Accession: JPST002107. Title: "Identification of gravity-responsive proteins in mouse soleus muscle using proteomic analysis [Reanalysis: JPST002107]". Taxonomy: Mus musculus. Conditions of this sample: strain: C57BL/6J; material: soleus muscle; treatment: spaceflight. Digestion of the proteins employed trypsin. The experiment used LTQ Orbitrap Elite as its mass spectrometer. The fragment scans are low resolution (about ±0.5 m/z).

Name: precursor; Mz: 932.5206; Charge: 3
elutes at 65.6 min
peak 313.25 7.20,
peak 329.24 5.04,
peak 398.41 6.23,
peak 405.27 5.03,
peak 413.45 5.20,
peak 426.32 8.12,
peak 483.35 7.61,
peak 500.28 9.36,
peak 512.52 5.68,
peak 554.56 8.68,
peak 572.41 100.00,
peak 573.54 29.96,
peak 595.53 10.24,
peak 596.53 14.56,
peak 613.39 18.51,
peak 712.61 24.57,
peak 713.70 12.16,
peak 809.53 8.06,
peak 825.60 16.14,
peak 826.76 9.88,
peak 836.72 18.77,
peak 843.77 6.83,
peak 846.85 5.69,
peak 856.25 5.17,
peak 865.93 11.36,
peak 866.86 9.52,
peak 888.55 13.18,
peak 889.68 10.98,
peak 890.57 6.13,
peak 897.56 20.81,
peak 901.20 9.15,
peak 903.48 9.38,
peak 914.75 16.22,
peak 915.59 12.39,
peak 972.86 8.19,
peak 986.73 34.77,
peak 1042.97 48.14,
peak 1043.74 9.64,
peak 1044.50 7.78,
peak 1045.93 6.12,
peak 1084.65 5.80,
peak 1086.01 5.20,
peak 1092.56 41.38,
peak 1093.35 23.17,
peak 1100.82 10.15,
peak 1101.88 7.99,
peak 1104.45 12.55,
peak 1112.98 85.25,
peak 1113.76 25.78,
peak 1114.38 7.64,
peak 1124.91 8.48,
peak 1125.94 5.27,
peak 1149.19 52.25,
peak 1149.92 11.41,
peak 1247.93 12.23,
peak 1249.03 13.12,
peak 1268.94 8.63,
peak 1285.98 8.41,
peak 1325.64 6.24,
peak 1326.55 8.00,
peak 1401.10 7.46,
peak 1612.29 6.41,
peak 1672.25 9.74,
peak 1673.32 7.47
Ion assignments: {"572.41": "y5", "1100.82": "y9", "836.72": "y14++", "1042.97": "y18++", "1092.56": "y19++", "865.93": "y23+++", "500.28": "b5", "613.39": "b6", "712.61": "b7", "825.60": "b8", "1112.98": "b20++", "1268.94": "b23++", "1325.64": "b24++", "483.35": "b5-NH3", "573.54": "y5 isotope", "713.70": "b7 isotope", "826.76": "b8 isotope", "1101.88": "y9 isotope"}
ID: AENGKLVINGKPITIFQERDPTNIK (99%)
Modifications: none
Precursor mass error: +2.1 ppm
Intensity explained: 48%
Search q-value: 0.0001
Neutral mass: 2794.540 Da
Order taken from the database: A1-E2, N3-K5, N9-K11, P12-F16, Q17-D20, P21-N23